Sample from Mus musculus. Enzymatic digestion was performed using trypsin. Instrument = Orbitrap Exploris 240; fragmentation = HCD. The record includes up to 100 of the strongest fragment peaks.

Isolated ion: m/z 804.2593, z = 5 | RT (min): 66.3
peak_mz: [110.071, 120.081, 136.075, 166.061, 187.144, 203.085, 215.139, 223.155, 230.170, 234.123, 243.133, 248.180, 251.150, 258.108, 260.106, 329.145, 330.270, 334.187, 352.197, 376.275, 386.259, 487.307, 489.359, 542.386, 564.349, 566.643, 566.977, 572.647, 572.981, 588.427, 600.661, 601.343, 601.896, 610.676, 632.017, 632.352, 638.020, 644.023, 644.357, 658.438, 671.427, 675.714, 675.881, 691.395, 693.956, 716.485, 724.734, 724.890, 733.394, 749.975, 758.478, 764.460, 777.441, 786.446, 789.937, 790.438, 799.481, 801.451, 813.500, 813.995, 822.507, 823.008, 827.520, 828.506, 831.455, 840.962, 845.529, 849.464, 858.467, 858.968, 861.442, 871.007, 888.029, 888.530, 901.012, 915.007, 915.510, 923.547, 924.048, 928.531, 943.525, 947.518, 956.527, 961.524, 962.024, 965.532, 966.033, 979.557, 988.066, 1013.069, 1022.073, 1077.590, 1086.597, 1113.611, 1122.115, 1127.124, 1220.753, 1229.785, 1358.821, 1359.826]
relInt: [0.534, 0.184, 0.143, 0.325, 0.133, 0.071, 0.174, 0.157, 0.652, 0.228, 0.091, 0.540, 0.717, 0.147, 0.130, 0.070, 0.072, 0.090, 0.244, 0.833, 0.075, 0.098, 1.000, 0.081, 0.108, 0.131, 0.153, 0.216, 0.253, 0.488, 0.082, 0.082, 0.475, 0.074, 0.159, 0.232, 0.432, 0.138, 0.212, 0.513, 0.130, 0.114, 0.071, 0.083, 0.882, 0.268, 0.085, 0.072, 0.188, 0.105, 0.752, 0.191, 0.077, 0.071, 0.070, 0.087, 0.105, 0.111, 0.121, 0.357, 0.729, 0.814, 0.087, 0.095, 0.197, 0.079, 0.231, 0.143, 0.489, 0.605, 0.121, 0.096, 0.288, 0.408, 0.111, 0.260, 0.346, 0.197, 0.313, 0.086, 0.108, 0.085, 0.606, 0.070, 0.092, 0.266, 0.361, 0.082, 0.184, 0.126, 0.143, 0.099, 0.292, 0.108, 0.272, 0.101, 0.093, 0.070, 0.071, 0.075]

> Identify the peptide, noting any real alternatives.
[+229.1629]-IHTIVISVQHNEDITLEAMQEALK[+229.1629]EQVIK[+229.1629] (99%)

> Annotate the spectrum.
[(110.071, "imm(H)"), (187.144, "internal TI-CO"), (203.085, "internal AM"), (215.139, "internal TI"), (230.170, "cleaved tag"), (243.133, "internal LE"), (258.108, "internal QE"), (260.106, "internal MQ"), (329.145, "internal QEA"), (334.187, "internal HTI-H2O"), (352.197, "internal HTI"), (376.275, "y1"), (487.307, "internal K[+229.1629]E"), (489.359, "y2"), (542.386, "internal ALK[+229.1629]"), (572.647, "b13+++"), (572.981, "b13+++ isotope"), (588.427, "y3"), (601.896, "y6++"), (644.023, "b15+++"), (644.357, "b15+++ isotope"), (658.438, "y7++"), (671.427, "internal EALK[+229.1629]"), (693.956, "y8++"), (716.485, "y4"), (724.734, "b17+++"), (758.478, "y9++"), (813.500, "y10-H2O++"), (813.995, "y10-NH3++"), (822.507, "y10++"), (823.008, "y10++ isotope"), (827.520, "y5-H2O"), (828.506, "y5-NH3"), (845.529, "y5"), (858.467, "b13++"), (858.968, "b13++ isotope"), (888.029, "y11++"), (888.530, "y11++ isotope"), (915.007, "b14++"), (915.510, "b14++ isotope"), (923.547, "y12++"), (924.048, "y12++ isotope"), (956.527, "b15-H2O++"), (965.532, "b15++"), (966.033, "b15++ isotope"), (979.557, "y13-NH3++"), (988.066, "y13++"), (1013.069, "b16-H2O++"), (1022.073, "b16++"), (1077.590, "b17-H2O++"), (1086.597, "b17++"), (1122.115, "b18++"), (1220.753, "b9")]